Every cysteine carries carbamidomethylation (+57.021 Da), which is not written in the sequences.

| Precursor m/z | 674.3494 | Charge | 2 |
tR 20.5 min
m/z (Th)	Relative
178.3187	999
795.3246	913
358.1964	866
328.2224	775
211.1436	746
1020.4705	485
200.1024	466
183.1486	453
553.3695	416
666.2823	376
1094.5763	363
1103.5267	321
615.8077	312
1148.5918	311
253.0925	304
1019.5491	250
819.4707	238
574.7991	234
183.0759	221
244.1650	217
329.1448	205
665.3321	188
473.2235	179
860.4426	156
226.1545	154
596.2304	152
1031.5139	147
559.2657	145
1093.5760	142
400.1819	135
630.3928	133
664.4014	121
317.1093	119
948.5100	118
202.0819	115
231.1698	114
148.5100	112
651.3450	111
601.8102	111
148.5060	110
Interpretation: AQEAEHEPKPLV (confident)
Formula: C59H94N16O20
Monoisotopic mass: 1346.6830 Da
Intensity explained: 60%
Bonds covered: 9 of 11
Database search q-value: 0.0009
Observed mass: 1346.684 Da
Order not shown by the fragments: A1-Q2, P8-K9
Assigned peaks: 795.3246 b7, 328.2224 y3, 211.1436 int PL, 1020.4705 b9, 200.1024 b2, 183.1486 int PL-28, 553.3695 y5, 666.2823 b6, 615.8077 b11^2, 1148.5918 y10, 1019.5491 y9, 819.4707 y7, 574.7991 y10^2, 183.0759 b2-17, 329.1448 b3, 226.1545 int PK, 559.2657 b10^2, 400.1819 b4, 664.4014 y6-18, 948.5100 y8, 231.1698 y2

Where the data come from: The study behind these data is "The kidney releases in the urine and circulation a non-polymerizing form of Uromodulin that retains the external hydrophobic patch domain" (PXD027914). Experimental condition: organism: Homo sapiens; method: Orbitrap Fusion Lumos, trypsin digest, EThcD. Cleavage enzyme: trypsin. The data were collected using HCD fragmentation.